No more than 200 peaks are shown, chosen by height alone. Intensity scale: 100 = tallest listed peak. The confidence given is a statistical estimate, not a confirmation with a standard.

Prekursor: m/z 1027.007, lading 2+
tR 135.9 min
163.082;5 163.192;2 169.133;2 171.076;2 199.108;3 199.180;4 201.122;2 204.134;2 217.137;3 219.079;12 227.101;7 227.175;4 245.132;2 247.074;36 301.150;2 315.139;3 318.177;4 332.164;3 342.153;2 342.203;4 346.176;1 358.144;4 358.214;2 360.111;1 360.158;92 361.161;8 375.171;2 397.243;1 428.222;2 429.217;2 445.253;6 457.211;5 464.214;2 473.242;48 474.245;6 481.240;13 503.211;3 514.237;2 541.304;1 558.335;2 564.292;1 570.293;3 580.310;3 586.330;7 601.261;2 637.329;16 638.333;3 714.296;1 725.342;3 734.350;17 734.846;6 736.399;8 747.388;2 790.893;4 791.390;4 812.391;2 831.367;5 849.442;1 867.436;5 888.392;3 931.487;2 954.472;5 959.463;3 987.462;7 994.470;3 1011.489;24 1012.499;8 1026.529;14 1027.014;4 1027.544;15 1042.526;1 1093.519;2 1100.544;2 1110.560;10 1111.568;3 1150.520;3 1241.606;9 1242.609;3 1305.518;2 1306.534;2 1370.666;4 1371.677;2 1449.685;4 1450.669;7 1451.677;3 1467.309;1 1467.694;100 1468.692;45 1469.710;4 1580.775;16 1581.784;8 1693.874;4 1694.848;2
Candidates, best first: {"DMIILPEMVGSMVGVYNGK": "99%"}
Modifications: none
Share of listed intensity explained: 83%
Cleavages seen: 15 of 18
Neutral mass: 2051.999 Da
Residues whose order the peaks leave open: D1-M2, P6-E7, G18-K19
Identified fragments: internal PE-CO = 199.108 | internal II-CO = 199.180 | y2 = 204.134 | internal MI-CO = 217.137 | a2 = 219.079 | internal PE = 227.101 | internal II = 227.175 | internal MI = 245.132 | b2 = 247.074 | y3-NH3 = 301.150 | y3 = 318.177 | a3 = 332.164 | internal PEM = 358.144 | internal MII = 358.214 | b3 = 360.158 | b3 isotope = 361.161 | internal MVGS = 375.171 | internal PEMV = 457.211 | y4-NH3 = 464.214 | b4 = 473.242 | b4 isotope = 474.245 | y4 = 481.240 | a5 = 558.335 | y5 = 580.310 | b5 = 586.330 | internal PEMVGS = 601.261 | y6 = 637.329 | y6 isotope = 638.333 | y14-H2O++ = 725.342 | y14++ = 734.350 | y14++ isotope = 734.846 | y7 = 736.399 | y15++ = 790.893 | y15++ isotope = 791.390 | y8 = 867.436 | y9 = 954.472 | y10-NH3 = 994.470 | y10 = 1011.489 | y10 isotope = 1012.499 | precursor++ = 1027.014 | b9 = 1042.526 | y11 = 1110.560 | y11 isotope = 1111.568 | y12 = 1241.606 | y12 isotope = 1242.609 | y14-H2O = 1449.685 | y14-NH3 = 1450.669 | y14-NH3 isotope = 1451.677 | y14 = 1467.694 | y14 isotope = 1468.692 | y15 = 1580.775 | y15 isotope = 1581.784 | y16 = 1693.874

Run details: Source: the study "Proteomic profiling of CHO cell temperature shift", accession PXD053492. This one is from Cricetulus griseus. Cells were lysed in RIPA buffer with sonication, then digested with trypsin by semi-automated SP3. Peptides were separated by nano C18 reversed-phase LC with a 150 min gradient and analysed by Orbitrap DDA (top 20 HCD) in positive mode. Recorded for this sample: strain: CHO-K1 (monoclonal antibody producing); material: cells; medium: SFM-II; treatment: 37 °C (no shift). Digestion enzyme: trypsin. Fragmentation by HCD; spectra measured on Orbitrap Eclipse.